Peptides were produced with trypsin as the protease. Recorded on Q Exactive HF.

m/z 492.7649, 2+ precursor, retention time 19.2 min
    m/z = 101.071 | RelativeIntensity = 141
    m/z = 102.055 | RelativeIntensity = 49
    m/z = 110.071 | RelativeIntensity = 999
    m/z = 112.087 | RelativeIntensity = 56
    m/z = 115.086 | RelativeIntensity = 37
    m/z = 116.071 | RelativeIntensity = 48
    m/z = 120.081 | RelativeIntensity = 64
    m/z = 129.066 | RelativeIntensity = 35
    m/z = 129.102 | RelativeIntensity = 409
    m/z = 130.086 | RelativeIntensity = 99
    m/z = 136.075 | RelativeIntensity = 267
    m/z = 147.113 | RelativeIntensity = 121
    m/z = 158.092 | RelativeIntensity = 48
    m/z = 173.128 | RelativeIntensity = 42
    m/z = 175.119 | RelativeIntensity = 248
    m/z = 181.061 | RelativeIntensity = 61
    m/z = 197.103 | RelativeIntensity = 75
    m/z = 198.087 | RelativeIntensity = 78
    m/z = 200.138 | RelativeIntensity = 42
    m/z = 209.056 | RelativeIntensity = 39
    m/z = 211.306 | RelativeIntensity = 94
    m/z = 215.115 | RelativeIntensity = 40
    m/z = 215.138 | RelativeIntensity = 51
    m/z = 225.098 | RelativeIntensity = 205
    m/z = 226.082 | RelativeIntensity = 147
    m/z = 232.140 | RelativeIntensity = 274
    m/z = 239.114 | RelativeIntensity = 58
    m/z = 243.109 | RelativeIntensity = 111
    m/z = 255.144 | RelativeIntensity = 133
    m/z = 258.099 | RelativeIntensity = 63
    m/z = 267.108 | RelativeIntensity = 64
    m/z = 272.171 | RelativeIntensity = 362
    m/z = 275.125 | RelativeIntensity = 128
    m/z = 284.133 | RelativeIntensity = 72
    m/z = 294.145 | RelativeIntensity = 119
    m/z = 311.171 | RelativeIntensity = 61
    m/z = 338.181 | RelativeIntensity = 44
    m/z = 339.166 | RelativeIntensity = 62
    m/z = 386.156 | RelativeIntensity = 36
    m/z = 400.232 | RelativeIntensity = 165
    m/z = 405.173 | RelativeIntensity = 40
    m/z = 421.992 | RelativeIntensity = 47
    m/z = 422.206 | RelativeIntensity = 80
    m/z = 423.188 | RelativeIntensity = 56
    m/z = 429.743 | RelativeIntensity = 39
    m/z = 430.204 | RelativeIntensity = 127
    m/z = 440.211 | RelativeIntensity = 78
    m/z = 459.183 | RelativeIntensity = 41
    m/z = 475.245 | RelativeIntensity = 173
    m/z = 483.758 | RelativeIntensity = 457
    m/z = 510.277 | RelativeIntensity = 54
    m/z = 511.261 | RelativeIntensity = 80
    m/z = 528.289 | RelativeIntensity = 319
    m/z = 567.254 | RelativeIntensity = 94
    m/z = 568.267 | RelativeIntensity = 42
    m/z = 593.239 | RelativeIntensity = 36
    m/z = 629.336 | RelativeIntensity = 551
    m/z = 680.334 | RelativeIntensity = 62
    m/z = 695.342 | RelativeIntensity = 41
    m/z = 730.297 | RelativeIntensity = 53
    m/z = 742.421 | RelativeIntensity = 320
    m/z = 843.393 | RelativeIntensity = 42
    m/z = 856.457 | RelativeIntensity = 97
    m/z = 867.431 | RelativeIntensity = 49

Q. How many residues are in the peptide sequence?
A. A total of 8 residues.

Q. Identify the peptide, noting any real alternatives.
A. QNLTQQPR [very strong, 99%]

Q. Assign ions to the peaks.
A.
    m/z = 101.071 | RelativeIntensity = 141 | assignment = a(1)+
    m/z = 102.055 | RelativeIntensity = 49 | assignment = ?
    m/z = 110.071 | RelativeIntensity = 999 | assignment = ?
    m/z = 112.087 | RelativeIntensity = 56 | assignment = R-NH3 immonium
    m/z = 115.086 | RelativeIntensity = 37 | assignment = ?
    m/z = 116.071 | RelativeIntensity = 48 | assignment = ?
    m/z = 120.081 | RelativeIntensity = 64 | assignment = ?
    m/z = 129.066 | RelativeIntensity = 35 | assignment = ?
    m/z = 129.102 | RelativeIntensity = 409 | assignment = ?
    m/z = 130.086 | RelativeIntensity = 99 | assignment = ?
    m/z = 136.075 | RelativeIntensity = 267 | assignment = ?
    m/z = 147.113 | RelativeIntensity = 121 | assignment = ?
    m/z = 158.092 | RelativeIntensity = 48 | assignment = y(1)-NH3+
    m/z = 173.128 | RelativeIntensity = 42 | assignment = ?
    m/z = 175.119 | RelativeIntensity = 248 | assignment = y(1)+
    m/z = 181.061 | RelativeIntensity = 61 | assignment = ?
    m/z = 197.103 | RelativeIntensity = 75 | assignment = ?
    m/z = 198.087 | RelativeIntensity = 78 | assignment = ?
    m/z = 200.138 | RelativeIntensity = 42 | assignment = ?
    m/z = 209.056 | RelativeIntensity = 39 | assignment = ?
    m/z = 211.306 | RelativeIntensity = 94 | assignment = ?
    m/z = 215.115 | RelativeIntensity = 40 | assignment = a(2)+
    m/z = 215.138 | RelativeIntensity = 51 | assignment = int. LT
    m/z = 225.098 | RelativeIntensity = 205 | assignment = b(2)-H2O+
    m/z = 226.082 | RelativeIntensity = 147 | assignment = b(2)-NH3+
    m/z = 232.140 | RelativeIntensity = 274 | assignment = ?
    m/z = 239.114 | RelativeIntensity = 58 | assignment = ?
    m/z = 243.109 | RelativeIntensity = 111 | assignment = b(2)+
    m/z = 255.144 | RelativeIntensity = 133 | assignment = y(2)-NH3+
    m/z = 258.099 | RelativeIntensity = 63 | assignment = ?
    m/z = 267.108 | RelativeIntensity = 64 | assignment = ?
    m/z = 272.171 | RelativeIntensity = 362 | assignment = y(2)+
    m/z = 275.125 | RelativeIntensity = 128 | assignment = ?
    m/z = 284.133 | RelativeIntensity = 72 | assignment = ?
    m/z = 294.145 | RelativeIntensity = 119 | assignment = ?
    m/z = 311.171 | RelativeIntensity = 61 | assignment = ?
    m/z = 338.181 | RelativeIntensity = 44 | assignment = b(3)-H2O+
    m/z = 339.166 | RelativeIntensity = 62 | assignment = b(3)-NH3+
    m/z = 386.156 | RelativeIntensity = 36 | assignment = ?
    m/z = 400.232 | RelativeIntensity = 165 | assignment = y(3)+
    m/z = 405.173 | RelativeIntensity = 40 | assignment = ?
    m/z = 421.992 | RelativeIntensity = 47 | assignment = ?
    m/z = 422.206 | RelativeIntensity = 80 | assignment = ?
    m/z = 423.188 | RelativeIntensity = 56 | assignment = ?
    m/z = 429.743 | RelativeIntensity = 39 | assignment = ?
    m/z = 430.204 | RelativeIntensity = 127 | assignment = ?
    m/z = 440.211 | RelativeIntensity = 78 | assignment = b(4)-NH3+
    m/z = 459.183 | RelativeIntensity = 41 | assignment = ?
    m/z = 475.245 | RelativeIntensity = 173 | assignment = ?
    m/z = 483.758 | RelativeIntensity = 457 | assignment = prec-H2O++
    m/z = 510.277 | RelativeIntensity = 54 | assignment = y(4)-H2O+
    m/z = 511.261 | RelativeIntensity = 80 | assignment = y(4)-NH3+
    m/z = 528.289 | RelativeIntensity = 319 | assignment = y(4)+
    m/z = 567.254 | RelativeIntensity = 94 | assignment = ?
    m/z = 568.267 | RelativeIntensity = 42 | assignment = b(5)-NH3+
    m/z = 593.239 | RelativeIntensity = 36 | assignment = ?
    m/z = 629.336 | RelativeIntensity = 551 | assignment = y(5)+
    m/z = 680.334 | RelativeIntensity = 62 | assignment = ?
    m/z = 695.342 | RelativeIntensity = 41 | assignment = b(6)-H2O+
    m/z = 730.297 | RelativeIntensity = 53 | assignment = ?
    m/z = 742.421 | RelativeIntensity = 320 | assignment = y(6)+
    m/z = 843.393 | RelativeIntensity = 42 | assignment = ?
    m/z = 856.457 | RelativeIntensity = 97 | assignment = y(7)+
    m/z = 867.431 | RelativeIntensity = 49 | assignment = ?

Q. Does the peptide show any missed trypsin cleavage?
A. Missed sites: 0.

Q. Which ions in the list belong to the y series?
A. y1, y2, y3, y4, y5, y6 and y7.

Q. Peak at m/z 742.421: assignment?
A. That peak, m/z 742.421, is y(6)+: the last 6 residues (LTQQPR), charge 1+.